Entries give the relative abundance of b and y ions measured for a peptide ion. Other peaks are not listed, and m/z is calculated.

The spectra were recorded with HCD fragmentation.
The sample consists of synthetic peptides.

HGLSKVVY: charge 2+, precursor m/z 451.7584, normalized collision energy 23
182.081 12 y1
195.088 7 b2
281.150 23 y2
308.172 4 b3
311.687 8 b6^2
361.221 100 b7^2
380.218 1 y3
395.204 2 b4
523.299 12 b5
595.345 3 y5
622.367 21 b6
708.429 5 y6
721.436 9 b7
765.451 14 y7

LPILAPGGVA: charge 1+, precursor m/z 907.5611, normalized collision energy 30
211.144 25 b2
303.166 2 y4
324.228 46 b3
400.219 100 y5
437.312 26 b4
471.256 23 y6
508.349 41 b5
584.340 2 y7
605.402 2 b6
662.424 2 b7
719.445 4 b8
794.477 2 y9
818.513 7 b9

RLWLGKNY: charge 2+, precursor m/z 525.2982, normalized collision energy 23
182.081 7 y1
270.192 4 b2
296.124 44 y2
377.740 9 b6^2
424.219 6 y3
434.761 50 b7^2
456.272 9 b3
481.241 11 y4
569.356 25 b4
594.325 6 y5
626.377 19 b5
754.472 100 b6